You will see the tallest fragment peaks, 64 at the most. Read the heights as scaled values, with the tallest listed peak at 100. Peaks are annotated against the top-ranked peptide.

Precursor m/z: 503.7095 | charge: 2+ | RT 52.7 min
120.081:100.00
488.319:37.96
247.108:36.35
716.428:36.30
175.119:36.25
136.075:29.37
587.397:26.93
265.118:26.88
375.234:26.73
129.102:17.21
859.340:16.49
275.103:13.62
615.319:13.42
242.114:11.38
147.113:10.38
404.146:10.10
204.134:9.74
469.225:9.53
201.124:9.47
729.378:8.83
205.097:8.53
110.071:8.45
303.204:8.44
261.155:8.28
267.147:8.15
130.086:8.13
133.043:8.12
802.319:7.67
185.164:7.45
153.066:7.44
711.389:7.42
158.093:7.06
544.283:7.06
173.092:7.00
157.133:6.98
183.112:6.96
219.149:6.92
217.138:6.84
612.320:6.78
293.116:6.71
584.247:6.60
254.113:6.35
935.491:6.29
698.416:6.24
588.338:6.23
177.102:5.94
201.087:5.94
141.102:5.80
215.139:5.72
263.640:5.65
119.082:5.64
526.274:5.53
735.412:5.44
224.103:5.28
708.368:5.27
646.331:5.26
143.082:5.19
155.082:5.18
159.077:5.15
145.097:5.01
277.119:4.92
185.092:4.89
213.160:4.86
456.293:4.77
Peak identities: 175.12 y(1) +R, 469.23 y(3) +YM, 584.25 y(4) +D, 802.32 y(6) +SM, 859.34 y(7) +G, 205.10 b(2) +FG, 158.09 y(1)-17, 177.10 a(2), 120.08 imm F, 136.08 imm Y
Leading candidate: FGSMDYMR (fair)
Neutral mass: 1005.404 Da

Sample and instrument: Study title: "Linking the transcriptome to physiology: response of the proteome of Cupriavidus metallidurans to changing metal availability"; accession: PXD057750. Taxonomy: Cupriavidus metallidurans CH34. The sample: medium: Tris-buffered mineral salt medium with sodium gluconate. Digestion of the proteins employed trypsin. Instrument: Orbitrap Exploris 480 (fragmentation by HCD).